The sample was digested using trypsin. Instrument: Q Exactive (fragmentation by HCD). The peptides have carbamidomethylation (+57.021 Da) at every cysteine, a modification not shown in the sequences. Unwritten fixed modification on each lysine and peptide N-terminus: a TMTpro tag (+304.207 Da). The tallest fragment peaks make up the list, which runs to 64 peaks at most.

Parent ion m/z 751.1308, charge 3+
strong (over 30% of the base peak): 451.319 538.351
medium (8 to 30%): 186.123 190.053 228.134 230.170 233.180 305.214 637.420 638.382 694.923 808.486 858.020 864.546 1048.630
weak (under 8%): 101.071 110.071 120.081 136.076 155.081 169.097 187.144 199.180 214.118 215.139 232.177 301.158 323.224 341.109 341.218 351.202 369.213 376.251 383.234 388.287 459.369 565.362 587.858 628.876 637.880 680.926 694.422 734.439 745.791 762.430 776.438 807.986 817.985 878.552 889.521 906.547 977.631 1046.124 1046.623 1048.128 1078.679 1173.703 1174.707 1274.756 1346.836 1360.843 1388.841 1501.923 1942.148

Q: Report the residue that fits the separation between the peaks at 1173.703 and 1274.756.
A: They sit 101.053 apart, and that matches threonine (T) (residue mass 101.048).

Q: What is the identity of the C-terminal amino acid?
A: Lysine [K].

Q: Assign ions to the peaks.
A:
- y1 +K, 451.319
- y2 +S, 538.351
- y3 +V, 637.420
- y5 +LN, 864.546
- y6 +L, 977.631
- y7 +T, 1078.679
- b1 +A, 376.251
- b5, 906.547
- b8 +PGI, 1173.703
- b9 +T, 1274.756
- b9^2, 637.880
- b10^2 +L, 694.422
- b12^2 +LN, 807.986
- y4-NH3, 734.439
- b4-NH3, 776.438
- b5-NH3, 889.521
- b9-H2O^2, 628.876
- a5, 878.552
- int PG, 155.081
- int NV-CO, 186.123
- int IT-CO, 187.144
- int NV, 214.118
- int IT, 215.139
- int NI, 228.134
- int LLN, 341.218
- int PGIT, 369.213
- F immonium, 120.081
- whole tag, 305.214
- b8 M+1, 1174.707

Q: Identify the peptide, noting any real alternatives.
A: AFRNIPGITLLNVSK
Confidence: very high, 99%

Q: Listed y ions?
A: y1, y2, y3, y5, y6 and y7.

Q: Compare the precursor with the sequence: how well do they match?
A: The error is -0.2 ppm, given a calculated m/z of 751.1309.